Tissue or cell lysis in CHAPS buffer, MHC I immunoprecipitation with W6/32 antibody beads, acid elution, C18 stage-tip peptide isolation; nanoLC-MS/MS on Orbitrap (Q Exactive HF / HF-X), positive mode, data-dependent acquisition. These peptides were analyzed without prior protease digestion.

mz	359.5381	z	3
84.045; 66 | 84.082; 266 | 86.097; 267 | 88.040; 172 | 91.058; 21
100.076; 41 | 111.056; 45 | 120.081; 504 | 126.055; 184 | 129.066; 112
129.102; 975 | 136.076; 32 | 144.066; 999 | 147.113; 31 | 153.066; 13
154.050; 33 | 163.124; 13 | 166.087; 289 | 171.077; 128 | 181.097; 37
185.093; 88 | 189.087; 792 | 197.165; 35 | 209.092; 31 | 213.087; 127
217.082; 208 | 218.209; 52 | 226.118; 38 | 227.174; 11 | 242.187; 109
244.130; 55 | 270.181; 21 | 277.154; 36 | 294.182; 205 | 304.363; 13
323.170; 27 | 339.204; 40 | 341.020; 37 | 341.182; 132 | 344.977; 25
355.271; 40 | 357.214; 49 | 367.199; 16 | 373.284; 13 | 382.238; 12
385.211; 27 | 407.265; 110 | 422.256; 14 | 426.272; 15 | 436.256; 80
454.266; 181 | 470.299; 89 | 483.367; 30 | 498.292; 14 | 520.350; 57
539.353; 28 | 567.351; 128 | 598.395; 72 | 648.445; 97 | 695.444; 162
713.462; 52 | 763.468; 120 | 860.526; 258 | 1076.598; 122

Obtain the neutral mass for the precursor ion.
In daltons, 1075.592, from (m/z − 1.00728) × 3.

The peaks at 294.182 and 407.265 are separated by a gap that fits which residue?
A residue mass of 113.084, that of leucine or isoleucine (L/I), matches the observed gap of 113.083.

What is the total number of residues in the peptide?
9 residues in total.

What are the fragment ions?
84.08 immonium K-NH3, 86.10 immonium L/I, 88.04 a1, 120.08 immonium F, 166.09 y1, 189.09 a2, 217.08 b2, 277.15 y2-NH3, 294.18 y2, 341.18 internal PDK, 355.27 internal KLL, 357.21 internal DKL, 382.24 y6++, 407.27 y3, 422.26 y7-NH3++, 454.27 internal PDKL, 470.30 internal DKLL, 483.37 internal KLLK, 520.35 y4, 567.35 internal PDKLL, 648.45 y5, 695.44 internal PDKLLK, 763.47 y6, 860.53 y7, 1076.60 precursor

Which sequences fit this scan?
DTPDKLLKF (very high, 99%)

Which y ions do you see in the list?
y1, y2, y3, y4, y5, y6 and y7.

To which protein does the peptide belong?
FRAS1-related extracellular matrix protein 2 (FREM2, Q5SZK8), residues 1562 to 1570.

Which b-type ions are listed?
b2.

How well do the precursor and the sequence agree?
The calculated m/z is 359.5377, so the error is +1.0 ppm.